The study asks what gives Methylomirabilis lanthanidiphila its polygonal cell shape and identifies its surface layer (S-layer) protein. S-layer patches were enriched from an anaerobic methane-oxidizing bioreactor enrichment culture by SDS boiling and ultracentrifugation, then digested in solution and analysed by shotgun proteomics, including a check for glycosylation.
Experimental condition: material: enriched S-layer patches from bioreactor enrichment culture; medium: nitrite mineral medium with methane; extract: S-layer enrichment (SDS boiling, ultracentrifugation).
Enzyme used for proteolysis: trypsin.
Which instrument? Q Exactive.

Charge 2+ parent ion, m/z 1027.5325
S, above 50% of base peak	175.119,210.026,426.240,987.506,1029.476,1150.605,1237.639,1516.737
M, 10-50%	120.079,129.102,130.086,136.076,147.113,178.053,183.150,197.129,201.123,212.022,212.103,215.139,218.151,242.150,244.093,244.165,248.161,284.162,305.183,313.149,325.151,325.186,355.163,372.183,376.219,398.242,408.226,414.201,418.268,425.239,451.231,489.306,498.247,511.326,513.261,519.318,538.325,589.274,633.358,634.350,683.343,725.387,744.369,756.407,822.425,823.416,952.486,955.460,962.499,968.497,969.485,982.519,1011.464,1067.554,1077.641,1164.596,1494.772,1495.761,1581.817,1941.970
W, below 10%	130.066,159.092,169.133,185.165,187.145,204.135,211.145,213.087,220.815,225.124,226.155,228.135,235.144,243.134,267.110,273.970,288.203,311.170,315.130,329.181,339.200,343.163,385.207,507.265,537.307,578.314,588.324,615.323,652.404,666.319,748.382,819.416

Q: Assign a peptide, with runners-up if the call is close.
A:
  LPNTLSGGGGNVPAADNTLGTK (confident, 99%)

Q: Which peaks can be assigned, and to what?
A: y1 = 147.11 | y2 = 248.16 | y3 = 305.18 | y4 = 418.27 | y5 = 519.32 | y6 = 633.36 | y7 = 748.38 | y8 = 819.42 | y10 = 987.51 | b2 = 211.15 | b3 = 325.19 | b4 = 426.24 | b11 = 968.50 | b12 = 1067.55 | b13 = 1164.60 | y1-H2O = 129.10 | y1-NH3 = 130.09 | y10-H2O = 969.49 | b4-H2O = 408.23 | a2 = 183.15 | a4 = 398.24 | int NVP = 311.17 | int PNT = 313.15 | int NTL = 329.18 | int PAAD = 355.16

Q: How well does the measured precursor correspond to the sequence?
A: Calculation gives m/z 1027.5293, hence an error of +3.1 ppm.

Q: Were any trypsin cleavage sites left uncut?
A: There are none.